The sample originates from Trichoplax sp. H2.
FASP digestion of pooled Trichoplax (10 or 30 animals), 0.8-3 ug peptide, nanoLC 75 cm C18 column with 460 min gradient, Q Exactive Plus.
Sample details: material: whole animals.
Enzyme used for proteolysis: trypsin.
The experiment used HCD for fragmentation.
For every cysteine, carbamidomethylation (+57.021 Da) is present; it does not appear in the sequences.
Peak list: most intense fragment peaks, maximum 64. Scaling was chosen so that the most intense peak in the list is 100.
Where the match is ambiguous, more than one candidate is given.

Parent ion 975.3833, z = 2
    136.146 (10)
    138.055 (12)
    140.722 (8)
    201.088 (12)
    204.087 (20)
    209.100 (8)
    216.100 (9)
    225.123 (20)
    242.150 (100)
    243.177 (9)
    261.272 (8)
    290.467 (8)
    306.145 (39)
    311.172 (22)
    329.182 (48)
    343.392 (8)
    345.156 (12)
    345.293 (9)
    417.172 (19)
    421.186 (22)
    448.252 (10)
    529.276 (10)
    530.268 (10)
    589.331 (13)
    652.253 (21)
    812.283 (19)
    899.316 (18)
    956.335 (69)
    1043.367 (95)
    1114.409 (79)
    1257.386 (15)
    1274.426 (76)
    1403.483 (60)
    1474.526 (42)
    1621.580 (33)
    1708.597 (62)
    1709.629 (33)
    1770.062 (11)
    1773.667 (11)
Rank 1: LQSFAECASGSCCANCK
ID confidence: 99%
Modifications: only the fixed ones | Elemental formula: C75H120N24O29S4 | Error: -0.8 ppm | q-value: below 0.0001
Interpreted peaks: y3 = 421.186, y5 = 652.253, y6 = 812.283, y7 = 899.316, y8 = 956.335, y9 = 1043.367, y10 = 1114.409, y11 = 1274.426, y12 = 1403.483, y13 = 1474.526, y14 = 1621.580, y15 = 1708.597, b2 = 242.150, b3 = 329.182, b2-NH3 = 225.123, b3-H2O = 311.172, b5-H2O = 529.276, int. AE = 201.088, int. QS = 216.100, int. SFA = 306.145